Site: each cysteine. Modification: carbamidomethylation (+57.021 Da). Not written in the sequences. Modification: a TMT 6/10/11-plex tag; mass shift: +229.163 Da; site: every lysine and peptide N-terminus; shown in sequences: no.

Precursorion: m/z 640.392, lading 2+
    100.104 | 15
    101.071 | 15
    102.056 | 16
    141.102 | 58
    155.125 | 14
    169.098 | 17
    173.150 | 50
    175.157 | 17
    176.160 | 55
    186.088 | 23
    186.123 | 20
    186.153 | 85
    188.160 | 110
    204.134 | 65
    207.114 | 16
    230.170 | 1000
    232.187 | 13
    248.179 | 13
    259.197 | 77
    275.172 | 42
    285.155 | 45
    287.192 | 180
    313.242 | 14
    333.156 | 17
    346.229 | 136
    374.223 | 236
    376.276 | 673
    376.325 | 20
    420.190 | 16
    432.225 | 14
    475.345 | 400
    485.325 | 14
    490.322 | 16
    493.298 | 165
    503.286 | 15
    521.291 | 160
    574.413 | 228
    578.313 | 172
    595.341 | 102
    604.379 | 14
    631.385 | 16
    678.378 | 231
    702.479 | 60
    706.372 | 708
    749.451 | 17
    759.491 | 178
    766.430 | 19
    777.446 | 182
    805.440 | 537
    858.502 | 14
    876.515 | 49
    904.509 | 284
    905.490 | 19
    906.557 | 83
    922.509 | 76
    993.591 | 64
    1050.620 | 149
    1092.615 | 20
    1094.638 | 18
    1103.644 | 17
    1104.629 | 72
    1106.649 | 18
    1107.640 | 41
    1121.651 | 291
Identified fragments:
101.07,Q immonium
186.09,GQ internal
230.17,whole tag
259.20,a1
285.16,GQV internal
287.19,b1
333.16,FGQ internal
346.23,a2
374.22,b2
376.28,y1
420.19,SFGQ internal
432.23,FGQV internal
475.35,y2
493.30,a3
503.29,b3-H2O
521.29,b3
574.41,y3
578.31,b4
631.39,precursor-H2O²⁺
678.38,a5
706.37,b5
759.49,y5
777.45,a6
805.44,b6
876.52,a7
904.51,b7
906.56,y6
993.59,y7
Ranked matches:
1) GSFGQVVK	99%
Molecular formula: C53[13C]8H100N12[15N]2O15
Calculated mass: 1278.7702 Da
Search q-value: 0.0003
Measured neutral mass: 1278.769 Da
Stretches of unproven order: none

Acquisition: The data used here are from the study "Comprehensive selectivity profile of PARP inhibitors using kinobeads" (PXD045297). Taxon: Homo sapiens. Experimental condition: material: lysate mix of HEK293, K-562, HepG2 cells and placenta; method: kinobeads pull-down, TMT labelled. The digesting enzyme was trypsin.